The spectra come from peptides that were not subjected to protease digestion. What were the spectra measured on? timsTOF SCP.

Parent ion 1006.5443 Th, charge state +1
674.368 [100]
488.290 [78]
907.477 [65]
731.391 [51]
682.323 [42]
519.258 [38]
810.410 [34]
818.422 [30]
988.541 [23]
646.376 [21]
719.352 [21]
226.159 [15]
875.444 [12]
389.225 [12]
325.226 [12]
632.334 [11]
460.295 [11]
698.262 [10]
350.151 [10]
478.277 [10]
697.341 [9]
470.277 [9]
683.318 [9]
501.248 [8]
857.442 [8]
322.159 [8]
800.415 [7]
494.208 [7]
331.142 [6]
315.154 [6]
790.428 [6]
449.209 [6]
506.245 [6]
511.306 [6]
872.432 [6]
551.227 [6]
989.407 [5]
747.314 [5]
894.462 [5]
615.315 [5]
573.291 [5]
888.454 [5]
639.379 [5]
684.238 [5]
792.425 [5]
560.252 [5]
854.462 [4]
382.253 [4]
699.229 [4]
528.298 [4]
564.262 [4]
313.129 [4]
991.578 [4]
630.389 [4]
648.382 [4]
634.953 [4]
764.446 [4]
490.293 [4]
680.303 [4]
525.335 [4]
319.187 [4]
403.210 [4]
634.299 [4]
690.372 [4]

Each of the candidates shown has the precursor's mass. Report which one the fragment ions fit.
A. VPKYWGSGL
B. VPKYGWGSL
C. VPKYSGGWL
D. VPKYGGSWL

A = VPKYWGSGL. Matched b and y ions stand at 10 for A, 8 for B, 8 for C and 7 for D.

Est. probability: 99%
Annotation: b5 at 674.368; b4 at 488.290; y8 at 907.477; b6 at 731.391; y6 at 682.323; y5 at 519.258; y7 at 810.410; b7 at 818.422; a5 at 646.376; internal-PKYWGS at 719.352; internal-PK at 226.159; b8 at 875.444; internal-PKY at 389.225; b3 at 325.226; a4 at 460.295; internal-YW at 350.151; b4-18 at 470.277; y6+i at 683.318; y5-18 at 501.248; b8-18 at 857.442; internal-YW-28 at 322.159; b7-18 at 800.415; internal-YWGS at 494.208; internal-WGS at 331.142; a7 at 790.428; internal-WGS-18 at 313.129